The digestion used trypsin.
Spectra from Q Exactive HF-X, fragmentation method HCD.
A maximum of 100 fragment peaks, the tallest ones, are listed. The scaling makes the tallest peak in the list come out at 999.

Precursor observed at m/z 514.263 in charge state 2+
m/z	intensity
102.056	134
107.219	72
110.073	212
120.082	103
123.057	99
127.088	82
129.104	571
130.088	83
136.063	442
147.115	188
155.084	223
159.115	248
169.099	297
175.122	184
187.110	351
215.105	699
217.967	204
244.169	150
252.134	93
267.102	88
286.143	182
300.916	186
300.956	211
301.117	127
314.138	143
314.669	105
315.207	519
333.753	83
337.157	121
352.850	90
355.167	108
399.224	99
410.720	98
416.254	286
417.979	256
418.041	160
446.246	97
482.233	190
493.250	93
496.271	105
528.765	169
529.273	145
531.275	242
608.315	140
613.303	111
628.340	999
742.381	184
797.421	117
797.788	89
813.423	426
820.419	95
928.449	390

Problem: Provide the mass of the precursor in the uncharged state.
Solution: 1026.511 Da, from (m/z − 1.00728) × 2.

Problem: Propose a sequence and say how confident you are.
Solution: VDANPDTPAK (99%)

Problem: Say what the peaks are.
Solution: 129.104 is y1-H2O, 130.088 is y1-NH3, 147.115 is y1, 169.099 is int PA, 187.110 is a2, 215.105 is b2, 286.143 is b3, 301.117 is int DAN, 314.138 is int PDT, 314.669 is y6 2+, 315.207 is y3, 399.224 is y4-NH3, 416.254 is y4, 482.233 is int PDTPA, 531.275 is y5, 628.340 is y6, 742.381 is y7, 813.423 is y8, 928.449 is y9

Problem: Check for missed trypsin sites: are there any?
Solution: No missed cleavages.

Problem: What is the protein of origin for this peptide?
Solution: Thioredoxin (trxA, A0AB35FYL9, Leuconostoc gelidum), residues 56 to 65; the same sequence is also encoded elsewhere (other genes: 1).

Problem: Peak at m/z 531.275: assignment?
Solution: What appears at m/z 531.275 is y5, namely the last 5 residues (DTPAK), charge 1+.

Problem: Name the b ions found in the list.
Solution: b2 and b3.